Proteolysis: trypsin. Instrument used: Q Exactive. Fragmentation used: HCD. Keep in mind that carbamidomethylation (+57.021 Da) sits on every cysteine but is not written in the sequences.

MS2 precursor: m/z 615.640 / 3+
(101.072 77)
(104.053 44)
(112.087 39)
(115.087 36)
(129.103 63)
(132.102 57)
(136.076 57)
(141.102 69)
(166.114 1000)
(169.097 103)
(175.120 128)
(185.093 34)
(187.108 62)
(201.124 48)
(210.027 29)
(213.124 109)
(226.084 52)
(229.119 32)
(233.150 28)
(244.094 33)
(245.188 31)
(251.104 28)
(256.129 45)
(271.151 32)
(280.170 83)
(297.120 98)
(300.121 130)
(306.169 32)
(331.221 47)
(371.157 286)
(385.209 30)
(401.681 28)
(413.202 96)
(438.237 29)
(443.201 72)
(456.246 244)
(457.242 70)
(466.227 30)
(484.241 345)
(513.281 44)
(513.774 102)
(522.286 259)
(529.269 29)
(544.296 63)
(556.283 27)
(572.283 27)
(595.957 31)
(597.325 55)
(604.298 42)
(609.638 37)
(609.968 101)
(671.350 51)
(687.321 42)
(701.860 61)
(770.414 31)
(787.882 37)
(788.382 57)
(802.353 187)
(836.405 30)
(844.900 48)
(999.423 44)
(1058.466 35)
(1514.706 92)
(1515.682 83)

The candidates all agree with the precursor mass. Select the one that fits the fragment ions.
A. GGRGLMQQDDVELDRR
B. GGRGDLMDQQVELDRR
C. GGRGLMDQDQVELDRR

Option B: GGRGDLMDQQVELDRR.

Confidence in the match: 99%
Peak annotations: 166.114 = y2++; 522.286 = y8++; 802.353 = b8; 175.120 = y1; 513.774 = y8-NH3++; 609.968 = prec-NH3+++; 1514.706 = b14; 280.170 = y4++; 101.072 = Q immonium; 443.201 = b5; 701.860 = y11++; 788.382 = y13++ isotope; 671.350 = y5-NH3; 201.124 = int. DL-CO; 331.221 = y2; 104.053 = M immonium; 513.281 = y8-H2O++; 687.321 = b7; 112.087 = R-NH3 immonium; 609.638 = prec-H2O+++; 787.882 = y13++; 1058.466 = b10; 244.094 = int. DQ; 271.151 = b3; 229.119 = int. DL; 770.414 = y6-NH3; 401.681 = b8++; 556.283 = b6